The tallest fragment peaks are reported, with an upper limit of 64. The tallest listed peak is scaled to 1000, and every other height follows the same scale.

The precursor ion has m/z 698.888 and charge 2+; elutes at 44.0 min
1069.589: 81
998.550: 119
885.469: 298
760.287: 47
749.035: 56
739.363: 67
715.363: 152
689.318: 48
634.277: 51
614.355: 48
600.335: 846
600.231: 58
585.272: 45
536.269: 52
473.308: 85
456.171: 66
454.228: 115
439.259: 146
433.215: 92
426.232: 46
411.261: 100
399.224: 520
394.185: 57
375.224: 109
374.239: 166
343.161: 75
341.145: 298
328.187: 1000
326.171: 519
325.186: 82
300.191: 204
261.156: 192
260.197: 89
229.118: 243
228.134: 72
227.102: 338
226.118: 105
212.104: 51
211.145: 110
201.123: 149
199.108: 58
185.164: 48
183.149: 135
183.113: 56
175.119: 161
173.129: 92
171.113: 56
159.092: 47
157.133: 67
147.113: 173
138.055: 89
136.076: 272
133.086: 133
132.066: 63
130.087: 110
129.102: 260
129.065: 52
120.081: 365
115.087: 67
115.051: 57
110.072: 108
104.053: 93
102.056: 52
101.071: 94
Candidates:
  (fo)-SLVALGIDPQDLK | 80%
  S(fo)LVALGIDPQDLK | 10%
  anything else | 10%
The site of the modification is ambiguous.
Assignments (first sequence): [(147.113, "y1+"), (260.197, "y2+"), (375.224, "y3+"), (600.335, "y5+"), (715.363, "y6+"), (885.469, "y8+"), (998.550, "y9+"), (1069.589, "y10+"), (229.118, "b2+"), (328.187, "b3+"), (399.224, "b4+"), (129.102, "y1-H2O+"), (130.087, "y1-NH3+"), (201.123, "a2+"), (300.191, "a3+"), (171.113, "int. VA"), (226.118, "int. PQ"), (326.171, "int. IDP"), (341.145, "int. DPQ"), (454.228, "int. IDPQ"), (456.171, "int. DPQD"), (101.071, "immonium Q")]

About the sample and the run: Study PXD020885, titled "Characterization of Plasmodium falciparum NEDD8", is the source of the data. Sample source (organism): Saccharomyces cerevisiae. Sample details: strain: BY4741; material: anti-HA immunoprecipitate of cell lysate; genotype: rub1 deletion expressing HA-tagged yeast Rub1; treatment: anti-HA immunoprecipitation; medium: YPD; extract: in-gel tryptic digest. The peptides result from digestion with trypsin. These are HCD spectra acquired on Q Exactive HF.